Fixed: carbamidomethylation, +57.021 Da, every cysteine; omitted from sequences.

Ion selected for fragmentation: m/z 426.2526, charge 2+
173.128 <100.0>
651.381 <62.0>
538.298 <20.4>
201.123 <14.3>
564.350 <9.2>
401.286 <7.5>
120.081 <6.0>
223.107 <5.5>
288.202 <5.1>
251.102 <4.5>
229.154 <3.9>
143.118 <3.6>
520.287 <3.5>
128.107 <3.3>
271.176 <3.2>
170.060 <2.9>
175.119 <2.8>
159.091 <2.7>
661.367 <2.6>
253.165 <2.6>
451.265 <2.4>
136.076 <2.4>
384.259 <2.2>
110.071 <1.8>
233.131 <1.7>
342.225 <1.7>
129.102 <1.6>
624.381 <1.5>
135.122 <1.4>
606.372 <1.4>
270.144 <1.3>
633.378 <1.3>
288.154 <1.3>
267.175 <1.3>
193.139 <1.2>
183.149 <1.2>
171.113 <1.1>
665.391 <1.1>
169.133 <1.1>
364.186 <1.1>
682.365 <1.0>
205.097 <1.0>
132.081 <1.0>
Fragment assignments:
288.202,y2 +RI
401.286,y3 +I
564.350,y4 +Y
651.381,y5 +S
201.123,b2 +SL
288.154,b3 +S
271.176,y2-17
384.259,y3-17
270.144,b3-18
173.128,a2
223.107,internal SY-28
251.102,internal SY
364.186,internal LSY
520.287,internal SYIR
136.076,imm Y
Sequence: SLSYIRI
Probability correct: 0.85
Other contenders: SLSYLRL 0.10
These differ only by I and L, which have the same mass.
Modifications: none
Chemical formula: C39H66N10O11
Mass error: -0.7 ppm
Intensity explained: 75%
Backbone bonds with an ion: 4 of 6
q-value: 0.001
Termini: one end was not made by the enzyme

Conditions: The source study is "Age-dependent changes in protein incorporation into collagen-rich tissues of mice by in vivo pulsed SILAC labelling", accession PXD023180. Species sampled: Mus musculus. Sample details: treatment: pulsed SILAC heavy lysine diet. Protein cleavage by trypsin. The data were collected using HCD fragmentation.